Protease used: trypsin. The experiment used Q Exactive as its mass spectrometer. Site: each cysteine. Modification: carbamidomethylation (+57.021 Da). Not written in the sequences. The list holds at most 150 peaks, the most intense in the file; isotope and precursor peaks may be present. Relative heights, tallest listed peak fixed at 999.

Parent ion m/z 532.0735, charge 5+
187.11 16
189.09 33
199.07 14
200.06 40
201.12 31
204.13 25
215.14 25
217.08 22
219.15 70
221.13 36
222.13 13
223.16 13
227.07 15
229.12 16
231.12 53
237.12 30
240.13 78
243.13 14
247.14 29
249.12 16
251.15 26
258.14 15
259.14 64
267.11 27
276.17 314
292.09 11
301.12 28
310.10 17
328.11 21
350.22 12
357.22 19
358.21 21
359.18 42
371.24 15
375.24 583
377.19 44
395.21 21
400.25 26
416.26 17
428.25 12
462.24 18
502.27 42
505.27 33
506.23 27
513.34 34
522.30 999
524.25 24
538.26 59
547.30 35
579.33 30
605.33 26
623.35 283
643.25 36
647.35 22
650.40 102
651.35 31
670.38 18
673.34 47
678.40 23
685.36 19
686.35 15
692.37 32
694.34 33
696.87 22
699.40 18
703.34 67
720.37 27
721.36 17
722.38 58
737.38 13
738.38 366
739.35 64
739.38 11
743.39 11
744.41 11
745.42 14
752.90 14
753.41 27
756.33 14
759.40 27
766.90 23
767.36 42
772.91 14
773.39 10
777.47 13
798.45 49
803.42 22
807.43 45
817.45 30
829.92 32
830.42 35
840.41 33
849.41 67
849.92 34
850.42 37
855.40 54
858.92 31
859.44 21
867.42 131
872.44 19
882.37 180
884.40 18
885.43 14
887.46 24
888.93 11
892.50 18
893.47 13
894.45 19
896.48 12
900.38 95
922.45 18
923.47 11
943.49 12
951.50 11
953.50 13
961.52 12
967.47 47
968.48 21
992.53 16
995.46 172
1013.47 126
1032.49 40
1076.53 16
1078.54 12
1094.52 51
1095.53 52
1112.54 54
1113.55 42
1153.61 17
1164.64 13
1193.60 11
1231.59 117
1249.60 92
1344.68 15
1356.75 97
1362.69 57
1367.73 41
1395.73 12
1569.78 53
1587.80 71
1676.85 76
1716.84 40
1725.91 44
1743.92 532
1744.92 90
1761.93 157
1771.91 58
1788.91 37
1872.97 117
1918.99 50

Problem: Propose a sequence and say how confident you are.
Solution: EKHEGGFDLVHIKDALEN[+0.9840]TFVTR (confidence 99%)

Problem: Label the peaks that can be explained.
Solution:
mz,ion
189.09,int. N[+0.9840]T-CO
199.07,int. N[+0.9840]T-H2O
201.12,int. VT
215.14,int. LE-CO
217.08,int. N[+0.9840]T
219.15,int. FV-CO
221.13,int. TF-CO
223.16,int. HI-CO
229.12,int. DL
240.13,b2-H2O
243.13,int. LE
247.14,int. FV
249.12,int. TF
251.15,int. HI
258.14,b2
259.14,y2-NH3
267.11,int. HE
276.17,y2
350.22,int. LVH
357.22,y3-H2O
358.21,y3-NH3
375.24,y3
377.19,b3-H2O
395.21,b3
428.25,int. IKDA
506.23,b4-H2O
522.30,y4
524.25,b4
605.33,y5-H2O
623.35,y5
673.34,b12-NH3²⁺
720.37,y6-H2O
737.38,b13-NH3²⁺
738.38,y6
739.38,y6 13C
772.91,y13²⁺
803.42,b14²⁺
829.92,b15-H2O²⁺
830.42,b15-H2O²⁺ 13C
849.41,y7-H2O
850.42,y7-H2O 13C
867.42,y7
882.37,b8-H2O
900.38,b8
995.46,b9-H2O
1013.47,b9
1094.52,b10-H2O
1112.54,b10
1231.59,b11-H2O
1249.60,b11
1344.68,b12-H2O
1362.69,b12
1587.80,b14-H2O
1676.85,b15
1771.91,b16-H2O
1918.99,b17